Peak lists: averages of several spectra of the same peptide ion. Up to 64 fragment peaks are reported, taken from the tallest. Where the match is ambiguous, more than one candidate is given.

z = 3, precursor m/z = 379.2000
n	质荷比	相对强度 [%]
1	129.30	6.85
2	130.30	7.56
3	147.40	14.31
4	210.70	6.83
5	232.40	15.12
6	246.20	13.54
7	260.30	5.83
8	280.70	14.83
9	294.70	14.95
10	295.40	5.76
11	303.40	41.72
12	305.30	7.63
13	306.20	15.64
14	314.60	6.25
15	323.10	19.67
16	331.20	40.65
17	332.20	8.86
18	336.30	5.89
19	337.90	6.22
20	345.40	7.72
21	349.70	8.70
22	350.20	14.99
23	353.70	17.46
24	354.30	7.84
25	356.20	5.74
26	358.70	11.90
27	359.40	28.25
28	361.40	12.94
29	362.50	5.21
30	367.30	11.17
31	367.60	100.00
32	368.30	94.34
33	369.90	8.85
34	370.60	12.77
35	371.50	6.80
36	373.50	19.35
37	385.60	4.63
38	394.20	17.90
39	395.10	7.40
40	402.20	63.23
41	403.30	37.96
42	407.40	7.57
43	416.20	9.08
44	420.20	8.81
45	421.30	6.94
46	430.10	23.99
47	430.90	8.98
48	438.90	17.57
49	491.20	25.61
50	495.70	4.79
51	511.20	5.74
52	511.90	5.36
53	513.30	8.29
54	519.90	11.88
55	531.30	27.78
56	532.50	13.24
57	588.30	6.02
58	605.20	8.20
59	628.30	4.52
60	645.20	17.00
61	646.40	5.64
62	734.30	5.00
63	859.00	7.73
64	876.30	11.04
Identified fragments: 210.70 is b5++; 246.20 is b6++; 260.30 is y2; 303.40 is b7++; 306.20 is b3; 323.10 is y6++ or y10+++; 331.20 is y3; 349.70 is y7-H2O++; 358.70 is y7++ or b8-H2O++; 367.60 is b8++; 373.50 is precursor-H2O+++; 394.20 is b9-H2O++; 402.20 is y4; 416.20 is y9++; 420.20 is b5; 438.90 is b10++; 491.20 is b6; 513.30 is y5-H2O; 519.90 is y11++; 531.30 is y5; 605.20 is b7; 628.30 is y6-NH3; 645.20 is y6; 734.30 is b8; 876.30 is b10
Putative peptide: PAHGGANEAALK (99%)
Formula: C48H78N16O16; Calculated monoisotopic mass: 1134.5782 Da; Matched intensity: 51%; Protein match: Citrate synthase (gltA, P0ABH7); Location: 263-274; Protein's organism: Escherichia coli

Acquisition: The sample derives from Escherichia coli. Ions fragmented via CID. MS2 resolution: low (0.5 m/z tolerance).